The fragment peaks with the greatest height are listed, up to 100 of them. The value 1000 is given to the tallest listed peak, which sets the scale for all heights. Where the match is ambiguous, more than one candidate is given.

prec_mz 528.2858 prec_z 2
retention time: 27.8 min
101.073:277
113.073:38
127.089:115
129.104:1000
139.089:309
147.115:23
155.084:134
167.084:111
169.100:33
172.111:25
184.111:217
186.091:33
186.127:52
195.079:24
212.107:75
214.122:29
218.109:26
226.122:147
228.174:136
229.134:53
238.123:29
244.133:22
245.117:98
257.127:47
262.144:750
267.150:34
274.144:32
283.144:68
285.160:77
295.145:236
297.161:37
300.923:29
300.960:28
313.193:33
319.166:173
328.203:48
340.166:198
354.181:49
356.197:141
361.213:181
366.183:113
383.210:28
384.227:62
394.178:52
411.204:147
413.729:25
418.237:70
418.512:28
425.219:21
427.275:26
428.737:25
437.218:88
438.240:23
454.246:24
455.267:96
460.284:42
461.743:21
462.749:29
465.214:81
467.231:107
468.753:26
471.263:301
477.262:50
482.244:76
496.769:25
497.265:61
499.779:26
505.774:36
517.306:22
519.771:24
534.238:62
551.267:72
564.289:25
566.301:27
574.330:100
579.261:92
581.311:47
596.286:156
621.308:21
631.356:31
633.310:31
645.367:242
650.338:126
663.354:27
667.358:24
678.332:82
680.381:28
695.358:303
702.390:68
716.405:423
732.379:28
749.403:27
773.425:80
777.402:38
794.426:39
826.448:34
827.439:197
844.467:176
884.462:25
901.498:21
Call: (cam)-GPQAANVVKD
Estimated confidence: 0.70
Also possible: anything else - 0.30
Measured neutral mass: 1054.557 Da
Explained peaks:
262.144 → y2
361.213 → y3
460.284 → y4
574.330 → y5
645.367 → y6
716.405 → y7
844.467 → y8
471.263 → y9(2+)
212.107 → b2
340.166 → b3
411.204 → b4
482.244 → b5
596.286 → b6
695.358 → b7
794.426 → b8
244.133 → y2-H2O
245.117 → y2-NH3
826.448 → y8-H2O
827.439 → y8-NH3
413.729 → y8-H2O(2+)
462.749 → y9-NH3(2+)
394.178 → b4-NH3
465.214 → b5-NH3
579.261 → b6-NH3
678.332 → b7-NH3
777.402 → b8-NH3
184.111 → a2
383.210 → a4
454.246 → a5
667.358 → a7
519.771 → precursor-NH3(2+)
186.091 → int AN
186.127 → int NV-CO
214.122 → int NV
226.122 → int PQ
228.174 → int VK
257.127 → int AAN
285.160 → int ANV
297.161 → int PQA
313.193 → int NVV
356.197 → int AANV
384.227 → int ANVV
581.311 → int PQAANV
101.073 → imm. Q

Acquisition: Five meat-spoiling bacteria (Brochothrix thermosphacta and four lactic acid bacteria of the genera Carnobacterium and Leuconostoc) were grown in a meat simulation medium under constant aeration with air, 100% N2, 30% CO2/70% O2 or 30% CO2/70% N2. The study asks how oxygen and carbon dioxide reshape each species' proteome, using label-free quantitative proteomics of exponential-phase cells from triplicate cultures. Sample details: material: bacterial cells; medium: meat simulation medium; time: exponential growth phase. Cleaved with trypsin. MS2 spectra: HCD, acquired on Q Exactive HF-X.